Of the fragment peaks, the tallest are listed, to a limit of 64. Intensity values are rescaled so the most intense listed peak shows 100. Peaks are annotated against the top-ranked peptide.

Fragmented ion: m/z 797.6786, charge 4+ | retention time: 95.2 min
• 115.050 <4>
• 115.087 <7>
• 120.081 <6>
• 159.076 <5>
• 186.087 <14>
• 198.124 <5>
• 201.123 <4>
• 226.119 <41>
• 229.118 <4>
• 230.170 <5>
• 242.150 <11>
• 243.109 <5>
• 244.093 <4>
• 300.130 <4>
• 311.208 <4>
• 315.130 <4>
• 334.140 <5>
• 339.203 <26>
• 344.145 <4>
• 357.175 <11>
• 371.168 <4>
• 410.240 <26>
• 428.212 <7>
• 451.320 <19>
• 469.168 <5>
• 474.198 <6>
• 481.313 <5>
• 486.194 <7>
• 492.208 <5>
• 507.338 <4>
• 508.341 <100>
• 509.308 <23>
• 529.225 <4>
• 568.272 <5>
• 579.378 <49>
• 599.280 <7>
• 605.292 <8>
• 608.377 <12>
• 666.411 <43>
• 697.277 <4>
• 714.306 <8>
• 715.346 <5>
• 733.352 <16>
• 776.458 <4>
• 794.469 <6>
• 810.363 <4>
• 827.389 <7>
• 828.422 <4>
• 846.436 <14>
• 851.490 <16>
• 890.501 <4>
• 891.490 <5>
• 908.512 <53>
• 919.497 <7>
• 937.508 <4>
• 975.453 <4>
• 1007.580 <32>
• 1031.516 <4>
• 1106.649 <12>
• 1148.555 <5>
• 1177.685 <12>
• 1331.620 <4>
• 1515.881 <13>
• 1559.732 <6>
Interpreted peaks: 115.050 -> internal GG; 120.081 -> F immonium; 159.076 -> internal SA; 186.087 -> internal GQ; 198.124 -> internal PQ-CO; 201.123 -> internal DL-CO; 226.119 -> internal PQ; 229.118 -> internal DL; 242.150 -> b2; 243.109 -> internal QN; 244.093 -> internal QD; 300.130 -> internal GQN; 315.130 -> internal QDA; 334.140 -> internal DAF; 339.203 -> internal LPQ; 344.145 -> internal DLD; 357.175 -> b3; 371.168 -> internal GQNA; 410.240 -> internal PQIA; 428.212 -> b4; 451.320 -> y1; 508.341 -> y2; 509.308 -> internal PQIAV; 579.378 -> y3; 608.377 -> internal PQIAVV; 666.411 -> y4; 715.346 -> b7-H2O; 733.352 -> b7; 776.458 -> y5-H2O; 794.469 -> y5; 828.422 -> b8-H2O; 846.436 -> b8; 851.490 -> y6; 890.501 -> y7-H2O; 891.490 -> y7-NH3; 908.512 -> y7; 1007.580 -> y8; 1031.516 -> b10; 1106.649 -> y9; 1177.685 -> y10; 1331.620 -> b13; 1515.881 -> y13; 1559.732 -> b15
Peptide: LQDAFSAIGQNADLDLPQIAVVGGQSAGK(+304.21) (confidence 99%)
Mods: a TMTpro tag on K29
Mass error: +0.2 ppm
Intensity explained: 85%
Source protein: Dynamin-1 (Dnm1, P21575)
Residues the ladder does not order: L1-Q2, F5-A7, G9-Q10, N11-D13, L14-D15, P17-I19

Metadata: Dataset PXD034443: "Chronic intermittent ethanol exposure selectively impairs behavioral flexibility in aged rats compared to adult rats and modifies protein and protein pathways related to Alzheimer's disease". The sample was sourced from Rattus norvegicus. Recorded for this sample: material: hippocampus; time: young adult (8 weeks old at start); tmt mix: ethanol gavage and water gavage rats; fraction: 24. Proteolytic enzyme: trypsin. The instrument in this experiment was Q Exactive HF.